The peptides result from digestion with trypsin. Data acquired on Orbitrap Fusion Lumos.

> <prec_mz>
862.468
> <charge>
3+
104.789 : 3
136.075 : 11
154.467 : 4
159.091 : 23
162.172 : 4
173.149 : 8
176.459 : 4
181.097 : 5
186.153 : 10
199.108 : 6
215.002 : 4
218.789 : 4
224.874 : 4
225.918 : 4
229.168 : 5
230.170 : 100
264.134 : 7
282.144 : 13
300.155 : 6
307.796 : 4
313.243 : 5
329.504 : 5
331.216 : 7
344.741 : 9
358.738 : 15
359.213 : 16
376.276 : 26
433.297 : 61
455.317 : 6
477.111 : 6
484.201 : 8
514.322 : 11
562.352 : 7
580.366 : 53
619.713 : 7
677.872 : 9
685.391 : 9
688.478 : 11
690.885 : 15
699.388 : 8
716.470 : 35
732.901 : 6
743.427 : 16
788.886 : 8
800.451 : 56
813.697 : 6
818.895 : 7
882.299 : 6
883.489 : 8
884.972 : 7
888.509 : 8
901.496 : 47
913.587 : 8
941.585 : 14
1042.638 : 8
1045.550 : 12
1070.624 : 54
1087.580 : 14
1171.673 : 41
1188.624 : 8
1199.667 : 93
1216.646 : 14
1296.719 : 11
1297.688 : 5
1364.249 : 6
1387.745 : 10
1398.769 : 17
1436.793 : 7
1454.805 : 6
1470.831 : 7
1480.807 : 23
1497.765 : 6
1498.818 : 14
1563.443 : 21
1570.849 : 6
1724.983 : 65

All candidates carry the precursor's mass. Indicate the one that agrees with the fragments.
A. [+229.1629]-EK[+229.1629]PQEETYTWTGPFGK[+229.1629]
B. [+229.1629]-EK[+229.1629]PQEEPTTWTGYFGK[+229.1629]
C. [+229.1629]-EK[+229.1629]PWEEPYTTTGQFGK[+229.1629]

Selected: B, [+229.1629]-EK[+229.1629]PQEEPTTWTGYFGK[+229.1629].

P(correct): 99%
Marked peaks: 376.276 y1, 433.297 y2, 580.366 y3, 743.427 y4, 800.451 y5, 901.496 y6, 1087.580 y7, 1188.624 y8, 359.213 b1, 716.470 b2, 358.738 b2²⁺, 941.585 b4, 1070.624 b5, 1199.667 b6, 1296.719 b7, 699.388 b8²⁺, 1498.818 b9, 562.352 y3-H2O, 883.489 y6-H2O, 1497.765 y11-H2O, 1480.807 b9-H2O, 331.216 a1, 688.478 a2, 913.587 a4, 1171.673 a6, 181.097 internal-PT-H2O, 199.108 internal-PT, 282.144 internal-PTT-H2O, 300.155 internal-PTT, 455.317 internal-K[+229.1629]P, 484.201 internal-PQEE, 136.075 immonium Y, 159.091 immonium W, 230.170 tag ion